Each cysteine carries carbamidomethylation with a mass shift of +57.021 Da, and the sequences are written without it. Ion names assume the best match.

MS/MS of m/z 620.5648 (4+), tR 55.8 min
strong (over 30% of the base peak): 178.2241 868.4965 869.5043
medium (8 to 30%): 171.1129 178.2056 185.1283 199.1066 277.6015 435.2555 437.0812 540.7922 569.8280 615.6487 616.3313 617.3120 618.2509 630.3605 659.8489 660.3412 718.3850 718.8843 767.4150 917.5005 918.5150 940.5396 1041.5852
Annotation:
630.36 y_6
767.42 y_7
540.79 y_10 2+
718.39 y_13 2+
618.25 b_5
617.31 b_15 3+
659.85 y_12-H2O 2+
660.34 y_12-NH3 2+
718.88 y_13 2+ M+1
Interpretation: M[+15.9949]QLDNPSK[+114.0429]VQQAELHTGSLPR
Assignment confidence: fairly high
Modifications: oxidation on M1 and a diglycine remnant of ubiquitin on K8 | Theoretical neutral mass: 2478.2285 Da | Intensity explained: 26% | Backbone bonds with an ion: 5 of 20 | Residues whose order the peaks leave open: M1-N5, P6-K8, V9-Q11, A12-L14, T16-R21

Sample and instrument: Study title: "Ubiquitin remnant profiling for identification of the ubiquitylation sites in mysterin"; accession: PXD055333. Sample: Homo sapiens. Experimental condition: strain: HEK293T; material: cells; genotype: mysterin RZ finger mutant (H4509A) overexpression; extract: K-ε-GG ubiquitin remnant peptide enrichment. The digestion used trypsin. Spectra from Orbitrap Fusion Lumos, fragmentation method HCD.